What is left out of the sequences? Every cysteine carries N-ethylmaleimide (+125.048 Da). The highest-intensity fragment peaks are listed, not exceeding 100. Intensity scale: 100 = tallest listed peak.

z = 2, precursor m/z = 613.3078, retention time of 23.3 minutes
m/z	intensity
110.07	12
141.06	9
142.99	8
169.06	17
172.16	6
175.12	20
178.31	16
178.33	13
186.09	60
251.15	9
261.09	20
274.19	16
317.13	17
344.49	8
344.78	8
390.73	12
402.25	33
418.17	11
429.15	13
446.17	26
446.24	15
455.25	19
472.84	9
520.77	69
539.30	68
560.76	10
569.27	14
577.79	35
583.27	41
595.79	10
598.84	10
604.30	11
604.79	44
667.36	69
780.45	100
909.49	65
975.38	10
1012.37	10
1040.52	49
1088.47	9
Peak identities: 175.12 -> y1; 274.19 -> y2; 402.25 -> y3; 539.30 -> y4; 667.36 -> y5; 780.45 -> y6; 390.73 -> y6++; 909.49 -> y7; 455.25 -> y7++; 1040.52 -> y8; 520.77 -> y8++; 577.79 -> y9++; 186.09 -> b2; 317.13 -> b3; 446.17 -> b4; 446.24 -> y7-H2O++; 569.27 -> y9-NH3++; 169.06 -> b2-NH3; 429.15 -> b4-NH3; 418.17 -> a4; 604.30 -> precursor-H2O++; 604.79 -> precursor-NH3++; 261.09 -> int(ME); 110.07 -> Imm-H
Top candidate: ANMELQHQVR (almost certain, 99%)
Modifications: none | Formula: C50H84N18O16S | Calculated mass: 1224.6033 Da | Error: -1.9 ppm | Explained intensity: 81% | Measured neutral mass: 1224.601 Da

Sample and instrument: The study's record names Yarrowia lipolytica and Rhodotorula toruloides. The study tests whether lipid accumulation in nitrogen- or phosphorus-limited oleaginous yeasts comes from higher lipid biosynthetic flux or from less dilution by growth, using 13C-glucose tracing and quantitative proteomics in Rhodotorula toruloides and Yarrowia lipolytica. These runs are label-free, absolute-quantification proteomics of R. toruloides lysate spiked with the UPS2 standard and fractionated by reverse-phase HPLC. Experimental condition: strain: IFO0880; material: cells; method: label-free data-dependent acquisition, Orbitrap Fusion Lumos. Digest: trypsin. The spectra were recorded with HCD fragmentation.